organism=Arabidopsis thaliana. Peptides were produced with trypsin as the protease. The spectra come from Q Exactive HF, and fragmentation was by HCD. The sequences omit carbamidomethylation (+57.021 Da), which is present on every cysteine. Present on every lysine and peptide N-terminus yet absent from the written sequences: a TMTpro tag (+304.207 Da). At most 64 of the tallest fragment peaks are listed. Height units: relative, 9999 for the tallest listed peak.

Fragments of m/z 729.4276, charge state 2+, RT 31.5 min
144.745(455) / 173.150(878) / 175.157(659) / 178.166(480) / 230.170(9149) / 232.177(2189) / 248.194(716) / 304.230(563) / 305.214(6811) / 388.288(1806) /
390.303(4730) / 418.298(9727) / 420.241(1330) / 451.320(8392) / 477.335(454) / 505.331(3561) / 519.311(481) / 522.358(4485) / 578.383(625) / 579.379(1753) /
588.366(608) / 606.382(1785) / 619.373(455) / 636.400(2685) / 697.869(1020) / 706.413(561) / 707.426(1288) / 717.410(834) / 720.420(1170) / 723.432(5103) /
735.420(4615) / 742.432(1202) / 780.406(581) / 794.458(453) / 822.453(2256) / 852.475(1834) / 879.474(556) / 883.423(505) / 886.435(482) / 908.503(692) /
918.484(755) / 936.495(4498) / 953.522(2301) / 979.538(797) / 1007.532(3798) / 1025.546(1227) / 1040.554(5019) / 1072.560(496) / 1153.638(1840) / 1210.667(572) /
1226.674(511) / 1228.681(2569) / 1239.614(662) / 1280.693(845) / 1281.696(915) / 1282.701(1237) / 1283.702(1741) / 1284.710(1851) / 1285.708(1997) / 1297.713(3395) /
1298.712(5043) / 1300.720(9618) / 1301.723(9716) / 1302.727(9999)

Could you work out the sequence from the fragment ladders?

The precursor is at m/z 729.4276, its charge is 2+, and its neutral mass is 1456.841 Da.

y series (read from the C-terminus; start 19.018, water plus a proton):
y1 451.320: +432.302 = K(+304.21)
y2 522.358: +71.038 = A
y3 636.400: +114.042 = N
y4 723.432: +87.032 = S
y5 852.475: +129.043 = E
y6 953.522: +101.047 = T
y7 1040.554: +87.032 = S
Intact peptide (MH+) less the final y ion: 417.29 = L/I with the terminal +304.21

Series: b; read from: N-terminus; start: a proton (1.007):
b1 418.298: +417.291 = L/I with the terminal +304.21
b2 505.331: +87.033 = S
b3 606.382: +101.051 = T
b4 735.420: +129.038 = E
b5 822.453: +87.033 = S
b6 936.495: +114.042 = N
b7 1007.532: +71.037 = A
From the end of the b ladder to the whole peptide (MH+, less water): 432.31 = K(+304.21)

Record: peptide LSTESNAK, matched; mass 1456.838 Da, calculated. Caveat: nothing in these steps tells L from I.

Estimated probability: 0.99
Fragment assignments: y1 (451.320), y2 (522.358), y3 (636.400), y4 (723.432), y5 (852.475), y6 (953.522), y7 (1040.554), b1 (418.298), b2 (505.331), b3 (606.382), b4 (735.420), b5 (822.453), b6 (936.495), b7 (1007.532), y3-NH3 (619.373), y4-NH3 (706.413), b3-H2O (588.366), b4-H2O (717.410), b6-H2O (918.484), a1 (390.303), a2 (477.335), a3 (578.383), a4 (707.426), a5 (794.458), a6 (908.503), a7 (979.538), precursor-H2O²⁺ (720.420), cleaved tag (305.214)